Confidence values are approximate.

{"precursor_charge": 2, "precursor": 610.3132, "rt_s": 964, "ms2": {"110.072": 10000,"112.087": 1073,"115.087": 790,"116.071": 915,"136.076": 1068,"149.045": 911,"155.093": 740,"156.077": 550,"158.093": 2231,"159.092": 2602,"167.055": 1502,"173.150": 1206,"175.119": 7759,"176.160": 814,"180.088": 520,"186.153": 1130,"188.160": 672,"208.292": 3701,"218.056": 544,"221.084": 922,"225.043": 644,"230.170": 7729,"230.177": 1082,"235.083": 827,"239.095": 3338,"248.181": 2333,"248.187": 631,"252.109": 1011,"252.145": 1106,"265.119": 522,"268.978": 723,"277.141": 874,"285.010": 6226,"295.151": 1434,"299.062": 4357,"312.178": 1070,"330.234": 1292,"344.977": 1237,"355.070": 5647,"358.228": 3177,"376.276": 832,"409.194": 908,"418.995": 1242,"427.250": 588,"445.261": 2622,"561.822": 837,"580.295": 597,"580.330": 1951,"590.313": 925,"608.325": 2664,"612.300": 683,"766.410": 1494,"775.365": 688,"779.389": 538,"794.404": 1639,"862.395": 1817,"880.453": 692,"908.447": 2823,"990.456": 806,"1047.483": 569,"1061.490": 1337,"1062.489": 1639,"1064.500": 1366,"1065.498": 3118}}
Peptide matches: {"(tmt)-QSYWNHR": 0.99}
Chemical formula: C52[13C]4H79N16[15N]O14
Calculated mass: 1218.6097 Da
Error: +1.8 ppm
Explained intensity: 51%
Residues the ladder does not order: none
Peak identities: y1 at 175.119, y2 at 312.178, y4 at 612.300, y5 at 775.365, y6 at 862.395, b1 at 358.228, b2 at 445.261, b3 at 608.325, b4 at 794.404, b5 at 908.447, y1-NH3 at 158.093, y2-NH3 at 295.151, y3-NH3 at 409.194, b2-H2O at 427.250, b3-H2O at 590.313, a1 at 330.234, a3 at 580.330, a4 at 766.410, a5 at 880.453, int(NH) at 252.109, immonium H at 110.072, immonium R-NH3 at 112.087, immonium Y at 136.076, immonium W at 159.092, intact tag at 230.170

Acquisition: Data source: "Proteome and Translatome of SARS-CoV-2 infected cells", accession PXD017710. The sample originates from Homo sapiens. Proteins were proteolysed with trypsin. Spectra were recorded on Q Exactive HF using HCD fragmentation.